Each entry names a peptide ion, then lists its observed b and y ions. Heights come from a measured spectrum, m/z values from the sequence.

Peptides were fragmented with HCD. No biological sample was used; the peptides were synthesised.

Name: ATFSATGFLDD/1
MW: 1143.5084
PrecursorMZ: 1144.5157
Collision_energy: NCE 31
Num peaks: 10
173.092 526 b2
249.072 245 y2
362.156 894 y3
407.193 999 b4
478.230 491 b5
509.224 386 y4
579.277 386 b6
636.299 456 b7
667.293 824 y6
783.367 368 b8

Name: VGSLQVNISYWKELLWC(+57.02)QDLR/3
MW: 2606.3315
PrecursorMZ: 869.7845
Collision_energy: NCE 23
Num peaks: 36
157.097 107 b2
175.119 71 y1
244.129 214 b3
288.203 357 y2
357.213 143 b4
403.230 36 y3
439.203 71 y6 2+
485.272 250 b5
495.745 36 y7 2+
531.289 107 y4
584.340 178 b6
680.856 107 y10 2+
691.319 321 y5
698.383 36 b7
752.893 178 b13 2+
773.895 107 y11 2+
809.435 143 b14 2+
811.467 143 b8
855.427 178 y12 2+
865.977 107 b15 2+
877.398 678 y6
898.943 535 y13 2+
955.485 178 y14 2+
959.017 71 b16 2+
990.483 357 y7
1012.507 999 y15 2+
1061.563 36 b10
1062.041 999 y16 2+
1103.567 143 y8
1126.070 785 y17 2+
1160.575 71 b19 2+
1182.612 143 y18 2+
1226.128 143 y19 2+
1232.609 107 y9
1247.642 36 b11
1254.639 250 y20 2+

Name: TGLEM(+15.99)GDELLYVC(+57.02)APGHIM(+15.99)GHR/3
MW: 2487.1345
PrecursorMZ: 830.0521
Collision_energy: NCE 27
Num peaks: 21
175.119 100 y1
272.160 300 b3
401.203 300 b4
460.730 300 y8 2+
496.248 100 y9 2+
548.238 200 b5
576.263 400 y10 2+
625.798 300 y11 2+
707.329 400 y12 2+
763.871 400 y13 2+
820.413 300 y14 2+
884.935 200 y15 2+
920.452 500 y8
942.448 200 y16 2+
962.414 200 b9
970.959 999 y17 2+
991.489 200 y9
1044.477 699 y18 2+
1075.498 100 b10
1108.998 400 y19 2+
1151.520 300 y10

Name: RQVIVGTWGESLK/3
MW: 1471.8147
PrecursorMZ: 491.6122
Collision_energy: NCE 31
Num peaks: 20
147.113 160 y1
192.621 10 b3 2+
249.163 70 b4 2+
260.197 50 y2
285.167 140 b2
298.698 10 b5 2+
347.229 150 y3
360.190 50 y6 2+
384.235 749 b3
410.714 20 y7 2+
476.271 50 y4
497.319 999 b4
533.293 689 y5
596.388 340 b5
653.409 330 b6
719.372 430 y6
754.457 190 b7
820.420 90 y7
877.441 350 y8
976.510 110 y9

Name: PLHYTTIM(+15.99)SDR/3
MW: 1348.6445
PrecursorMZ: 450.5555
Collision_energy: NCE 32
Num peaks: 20
174.605 12 b3 2+
175.119 404 y1
211.144 36 b2
256.137 24 b4 2+
262.610 36 y4 2+
290.146 71 y2
306.661 107 b5 2+
319.152 59 y5 2+
348.203 345 b3
357.184 24 b6 2+
377.178 654 y3
511.266 155 b4
524.213 999 y4
612.314 95 b5
637.297 166 y5
713.362 238 b6
738.345 83 y6
826.446 24 b7
839.393 24 y7
1002.456 12 y8

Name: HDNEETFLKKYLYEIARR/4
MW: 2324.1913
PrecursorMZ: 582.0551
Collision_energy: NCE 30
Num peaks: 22
175.119 160 y1
253.093 270 b2
258.174 260 y4 2+
447.266 140 y10 3+
484.961 130 y11 3+
496.179 160 b4
533.984 180 y12 3+
542.301 360 y8 2+
567.666 450 y13 3+
606.348 999 y9 2+
625.221 180 b5
670.396 859 y10 2+
691.709 230 y16 3+
726.269 210 b6
726.938 270 y11 2+
730.051 559 y17 3+
800.472 250 y12 2+
850.996 210 y13 2+
873.337 200 b7
915.517 150 y14 2+
980.039 90 y15 2+
986.421 170 b8

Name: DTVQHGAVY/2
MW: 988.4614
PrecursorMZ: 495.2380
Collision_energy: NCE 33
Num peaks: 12
182.081 999 y1
217.082 140 b2
281.150 130 y2
316.150 30 b3
355.167 30 b7 2+
444.209 40 b4
546.267 80 y5
581.268 140 b5
638.289 360 b6
709.326 969 b7
773.394 80 y7
808.395 320 b8

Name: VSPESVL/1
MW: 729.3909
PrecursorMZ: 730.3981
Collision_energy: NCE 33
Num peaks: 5
187.108 310 b2
413.203 589 b4
500.235 160 b5
544.298 999 y5
599.304 120 b6

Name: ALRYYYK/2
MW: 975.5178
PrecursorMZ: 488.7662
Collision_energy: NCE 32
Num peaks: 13
147.113 639 y1
185.128 50 b2
310.176 300 y2
334.182 30 b5 2+
341.230 200 b3
453.248 50 y6 2+
473.239 30 y3
504.293 200 b4
636.303 50 y4
667.356 999 b5
792.404 90 y5
830.420 639 b6
905.488 30 y6

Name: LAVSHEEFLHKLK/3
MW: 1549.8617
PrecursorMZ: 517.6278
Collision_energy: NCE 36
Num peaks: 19
147.113 490 y1
185.128 889 b2
260.197 719 y2
263.179 100 y4 2+
388.292 490 y3
525.351 460 y4
590.827 669 y9 2+
634.343 999 y10 2+
637.330 170 b6
638.435 180 y5
646.343 240 b11 2+
683.878 440 y11 2+
719.396 430 y12 2+
766.373 250 b7
785.503 160 y6
913.441 290 b8
1043.588 679 y8
1180.647 130 y9
1267.679 130 y10

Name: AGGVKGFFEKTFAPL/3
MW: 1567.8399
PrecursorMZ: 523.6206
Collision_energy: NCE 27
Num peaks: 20
129.066 30 b2
186.087 20 b3
229.155 999 y2
285.156 60 b4
300.192 30 y3
413.251 20 b5
470.272 20 b6
511.277 20 b10 2+
561.801 40 b11 2+
617.341 130 b7
635.335 110 b12 2+
670.854 569 b13 2+
676.403 30 y6
720.898 20 y13 2+
749.409 50 y14 2+
764.409 100 b8
805.445 20 y7
893.452 150 b9
1021.547 30 b10
1269.663 10 b12

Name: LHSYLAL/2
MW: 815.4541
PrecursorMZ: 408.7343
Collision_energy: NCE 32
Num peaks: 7
132.102 999 y1
203.139 270 y2
251.150 539 b2
338.182 340 b3
501.246 450 b4
614.330 300 b5
685.367 110 b6

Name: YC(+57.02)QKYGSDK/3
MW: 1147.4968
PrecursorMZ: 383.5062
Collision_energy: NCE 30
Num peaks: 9
147.113 619 y1
262.140 333 y2
324.101 190 b2
349.172 285 y3
406.193 999 y4
493.224 809 y8 2+
569.257 999 y5
580.255 143 b4
697.352 476 y6

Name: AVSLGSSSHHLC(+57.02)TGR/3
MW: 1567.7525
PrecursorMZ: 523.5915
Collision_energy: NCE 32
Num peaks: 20
171.113 230 b2
175.119 170 y1
232.140 40 y2
258.145 130 b3
333.188 30 y3
372.185 30 y6 2+
440.714 40 y7 2+
484.230 50 y8 2+
493.219 110 y4
527.746 50 y9 2+
571.262 100 y10 2+
599.773 669 y11 2+
606.303 110 y5
656.315 230 y12 2+
699.831 999 y13 2+
743.362 190 y6
880.421 50 y7
967.453 20 y8
1054.485 20 y9
1198.538 40 y11